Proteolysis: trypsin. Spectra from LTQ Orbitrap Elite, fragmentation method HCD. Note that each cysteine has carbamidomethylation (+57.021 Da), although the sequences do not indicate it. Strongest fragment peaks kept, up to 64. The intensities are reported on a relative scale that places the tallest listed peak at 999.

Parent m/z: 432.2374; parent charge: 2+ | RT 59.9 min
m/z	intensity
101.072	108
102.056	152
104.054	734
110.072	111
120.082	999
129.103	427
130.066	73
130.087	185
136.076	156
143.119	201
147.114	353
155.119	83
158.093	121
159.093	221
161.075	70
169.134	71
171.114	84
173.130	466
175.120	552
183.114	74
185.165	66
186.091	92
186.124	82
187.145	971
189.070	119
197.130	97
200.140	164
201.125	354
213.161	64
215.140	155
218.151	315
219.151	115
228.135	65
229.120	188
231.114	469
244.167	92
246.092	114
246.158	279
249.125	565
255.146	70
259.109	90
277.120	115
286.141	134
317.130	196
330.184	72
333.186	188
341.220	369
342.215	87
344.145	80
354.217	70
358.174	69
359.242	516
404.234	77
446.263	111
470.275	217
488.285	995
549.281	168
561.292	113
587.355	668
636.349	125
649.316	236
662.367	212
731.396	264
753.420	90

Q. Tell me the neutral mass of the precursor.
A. Taking the proton mass 1.00728 off the m/z and then multiplying by 2 gives 862.460 Da.

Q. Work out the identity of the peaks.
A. 175.12 [y1 +R]; 246.16 [y2 +A]; 359.24 [y3 +L]; 488.29 [y4 +E]; 587.36 [y5 +V]; 277.12 [b2 +EF]; 158.09 [y1-NH3]; 342.22 [y3-NH3]; 470.28 [y4-H2O]; 259.11 [b2-H2O]; 102.06 [a1]; 249.13 [a2]; 120.08 [imm. F]

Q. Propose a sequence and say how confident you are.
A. EFVELAR (confidence 99%)

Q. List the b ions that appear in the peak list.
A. b2.

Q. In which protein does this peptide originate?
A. Large ribosomal subunit protein eL38 (RPL38, A0A1D8PG16), residues 10 to 16.

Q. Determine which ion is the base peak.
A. The m/z 120.082 peak is imm. F, meaning the immonium ion of phenylalanine.